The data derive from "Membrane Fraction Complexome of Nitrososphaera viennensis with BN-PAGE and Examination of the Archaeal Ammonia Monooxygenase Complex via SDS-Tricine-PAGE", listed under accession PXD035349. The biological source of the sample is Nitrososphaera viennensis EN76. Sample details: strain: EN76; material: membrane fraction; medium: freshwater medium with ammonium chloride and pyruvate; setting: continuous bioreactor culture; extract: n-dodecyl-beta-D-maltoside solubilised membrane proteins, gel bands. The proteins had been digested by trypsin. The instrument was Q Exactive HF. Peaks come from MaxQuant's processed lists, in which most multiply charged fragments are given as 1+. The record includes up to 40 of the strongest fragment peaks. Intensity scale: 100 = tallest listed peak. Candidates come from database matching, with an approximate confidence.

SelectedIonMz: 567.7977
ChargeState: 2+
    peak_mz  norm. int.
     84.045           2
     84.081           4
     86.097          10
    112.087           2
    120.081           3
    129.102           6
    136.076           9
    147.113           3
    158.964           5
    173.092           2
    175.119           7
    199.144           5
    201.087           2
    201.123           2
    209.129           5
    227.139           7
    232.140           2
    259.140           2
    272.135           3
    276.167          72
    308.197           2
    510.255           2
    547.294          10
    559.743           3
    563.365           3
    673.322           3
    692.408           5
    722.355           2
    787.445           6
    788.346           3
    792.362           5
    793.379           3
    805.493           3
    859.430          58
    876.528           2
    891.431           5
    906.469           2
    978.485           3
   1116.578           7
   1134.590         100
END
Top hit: (+26.02)-ISVFDRDTR - probable, 90%
Monoisotopic mass: 1133.5829 Da
Protein match: Putative streptogramin lyase (NVIE_003330, A0A060HCR5)
Location: 372-380
Species: Nitrososphaera viennensis
Order not fixed by the main ion series: I1-S2, V3-D5, R6-D7
Ion assignments: {"86.097": "immonium L/I", "112.087": "immonium R-NH3", "120.081": "immonium F", "175.119": "y1+", "199.144": "a2+", "209.129": "b2-H2O+", "227.139": "b2+", "259.140": "y2-NH3+", "272.135": "int DR", "276.167": "y2+", "308.197": "b3-H2O+", "547.294": "y4+", "792.362": "y6-NH3+", "859.430": "b7+", "891.431": "y7-NH3+", "1134.590": "p+"}